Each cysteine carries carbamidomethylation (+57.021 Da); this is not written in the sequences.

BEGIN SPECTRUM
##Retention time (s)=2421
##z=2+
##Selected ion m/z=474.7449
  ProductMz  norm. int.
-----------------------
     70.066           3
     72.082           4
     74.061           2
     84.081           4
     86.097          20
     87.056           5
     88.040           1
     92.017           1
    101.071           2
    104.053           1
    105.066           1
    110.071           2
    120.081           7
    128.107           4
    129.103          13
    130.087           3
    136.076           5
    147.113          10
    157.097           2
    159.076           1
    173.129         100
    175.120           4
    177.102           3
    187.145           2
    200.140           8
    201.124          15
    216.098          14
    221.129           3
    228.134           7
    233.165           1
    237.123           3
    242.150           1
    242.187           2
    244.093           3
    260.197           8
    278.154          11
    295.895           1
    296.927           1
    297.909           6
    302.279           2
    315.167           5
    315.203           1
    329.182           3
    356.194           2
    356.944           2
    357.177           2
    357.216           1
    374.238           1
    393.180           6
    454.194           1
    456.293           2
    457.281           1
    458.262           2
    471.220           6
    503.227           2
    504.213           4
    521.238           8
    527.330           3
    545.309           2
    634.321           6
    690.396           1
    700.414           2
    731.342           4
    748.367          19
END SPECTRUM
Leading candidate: SINIQDMK
Probability correct: 0.99
Calculated mass: 947.4746 Da
Precursor error: +0.7 ppm
Intensity explained: 75%
Bonds covered: 6 of 7
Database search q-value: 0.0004
From protein: PsbP C-terminal domain-containing protein (Esi_0038_0085, D8LLZ3)
Measured neutral mass: 947.475 Da
Order not fixed by the main ion series: S1-I2
Fragment ions: imm. K-NH3 84.081, imm. L/I 86.097, imm. N 87.056, imm. D 88.040, imm. Q 101.071, imm. M 104.053, y1-H2O 129.103, y1-NH3 130.087, y1 147.113, a2 173.129, int. IN-CO 200.140, b2 201.124, int. QD-CO 216.098, int. IN 228.134, int. IQ 242.150, int. QD 244.093, y2 278.154, b3 315.167, int. NIQ 356.194, int. IQD 357.177, y3 393.180, int. NIQD 471.220, y4-H2O 503.227, y4-NH3 504.213, y4 521.238, y5 634.321, y6-NH3 731.342, y6 748.367

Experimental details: Organism: Ectocarpus siliculosus. Sample details: strain: Ec32; material: histones from isolated nuclei; extract: acid-extracted histones, SDS-PAGE gel band, protease digest. Proteins were digested with trypsin. Instrument: Q Exactive HF-X, HCD.